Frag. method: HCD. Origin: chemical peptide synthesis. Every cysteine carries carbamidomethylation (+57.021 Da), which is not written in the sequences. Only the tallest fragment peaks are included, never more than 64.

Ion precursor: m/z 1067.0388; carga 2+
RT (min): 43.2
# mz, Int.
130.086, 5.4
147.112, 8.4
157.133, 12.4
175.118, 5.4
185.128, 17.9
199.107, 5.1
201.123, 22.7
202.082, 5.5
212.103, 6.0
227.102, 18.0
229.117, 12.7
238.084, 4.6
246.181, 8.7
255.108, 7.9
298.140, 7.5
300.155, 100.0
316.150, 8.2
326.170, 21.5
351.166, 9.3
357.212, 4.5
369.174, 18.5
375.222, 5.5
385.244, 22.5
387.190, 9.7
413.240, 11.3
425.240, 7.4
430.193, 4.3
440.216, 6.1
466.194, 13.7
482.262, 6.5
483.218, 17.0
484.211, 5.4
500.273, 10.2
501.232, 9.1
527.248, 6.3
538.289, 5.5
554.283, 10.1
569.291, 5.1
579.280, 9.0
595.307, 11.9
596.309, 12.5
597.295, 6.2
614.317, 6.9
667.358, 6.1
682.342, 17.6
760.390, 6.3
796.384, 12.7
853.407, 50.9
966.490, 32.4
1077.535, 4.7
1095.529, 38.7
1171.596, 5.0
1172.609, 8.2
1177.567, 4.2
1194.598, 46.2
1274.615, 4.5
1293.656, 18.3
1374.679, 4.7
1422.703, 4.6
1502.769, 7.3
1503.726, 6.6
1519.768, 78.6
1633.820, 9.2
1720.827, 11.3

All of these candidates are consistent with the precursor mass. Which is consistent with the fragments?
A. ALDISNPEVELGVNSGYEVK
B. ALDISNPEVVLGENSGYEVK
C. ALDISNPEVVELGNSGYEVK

C, ALDISNPEVVELGNSGYEVK.

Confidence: 99%
Explained peaks: y_1 147.112, y_2 246.181, y_3 375.222, y_4 538.289, y_5 595.307, y_6 682.342, y_7 796.384, y_8 853.407, y_9 966.490, y_10 1095.529, y_11 1194.598, y_12 1293.656, y_13 1422.703, y_14 1519.768, y_14^2 760.390, y_15 1633.820, y_16 1720.827, b_2 185.128, b_3 300.155, b_4 413.240, b_5 500.273, b_6 614.317, y_1-NH3 130.086, y_3-H2O 357.212, y_10-H2O 1077.535, y_11-NH3 1177.567, b_5-H2O 482.262, b_6-H2O 596.309, b_6-NH3 597.295, a_2 157.133, a_4 385.244, internal PE-CO 199.107, internal IS 201.123, internal SN 202.082, internal NP 212.103, internal PE 227.102, internal LD 229.117, internal DIS-H2O 298.140, internal DIS 316.150, internal PEV 326.170, internal PEVV 425.240, internal DISN 430.193, internal NPEV 440.216, internal PEVVE 554.283